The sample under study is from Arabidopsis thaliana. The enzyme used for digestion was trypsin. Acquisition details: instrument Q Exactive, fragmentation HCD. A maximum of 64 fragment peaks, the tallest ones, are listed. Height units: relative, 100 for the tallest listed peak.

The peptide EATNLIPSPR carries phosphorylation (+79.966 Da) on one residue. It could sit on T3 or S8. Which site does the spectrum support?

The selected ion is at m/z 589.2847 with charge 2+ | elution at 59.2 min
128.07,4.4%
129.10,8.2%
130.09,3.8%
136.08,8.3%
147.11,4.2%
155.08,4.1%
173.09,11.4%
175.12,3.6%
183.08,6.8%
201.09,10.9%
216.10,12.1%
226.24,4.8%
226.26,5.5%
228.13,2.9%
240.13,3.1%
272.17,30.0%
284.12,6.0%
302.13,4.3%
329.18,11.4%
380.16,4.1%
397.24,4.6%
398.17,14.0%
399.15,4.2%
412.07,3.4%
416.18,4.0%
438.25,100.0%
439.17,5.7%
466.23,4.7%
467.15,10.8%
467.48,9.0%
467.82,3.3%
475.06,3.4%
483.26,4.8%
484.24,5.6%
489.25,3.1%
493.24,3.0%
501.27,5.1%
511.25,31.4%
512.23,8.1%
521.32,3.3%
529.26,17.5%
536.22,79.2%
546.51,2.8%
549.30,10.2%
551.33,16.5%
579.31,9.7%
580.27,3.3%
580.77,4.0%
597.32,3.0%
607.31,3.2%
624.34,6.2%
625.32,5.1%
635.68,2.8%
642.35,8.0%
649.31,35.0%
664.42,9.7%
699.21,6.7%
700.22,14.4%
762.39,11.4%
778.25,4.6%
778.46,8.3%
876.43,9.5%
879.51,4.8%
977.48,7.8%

The modified site is S8, giving EATNLIPS[Phospho]PR. The site that agrees with b5 at 529.26, y4 at 536.22 and y5 at 649.31 is S8 and not T3.

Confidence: 0.99
Ions assigned: 173.09 = a2; 175.12 = y1; 183.08 = b2-H2O; 201.09 = b2; 216.10 = int. TN; 228.13 = int. NL; 272.17 = y2; 284.12 = b3-H2O; 302.13 = b3; 329.18 = int. TNL; 398.17 = b4-H2O; 399.15 = b4-NH3; 416.18 = b4; 438.25 = y4-H3PO4; 439.17 = y3; 489.25 = y8++; 501.27 = a5; 511.25 = b5-H2O; 512.23 = b5-NH3; 529.26 = b5; 536.22 = y4; 551.33 = y5-H3PO4; 580.77 = precursor-NH3++; 624.34 = b6-H2O; 625.32 = b6-NH3; 642.35 = b6; 649.31 = y5; 664.42 = y6-H3PO4; 762.39 = y6; 778.46 = y7-H3PO4; 876.43 = y7; 879.51 = y8-H3PO4; 977.48 = y8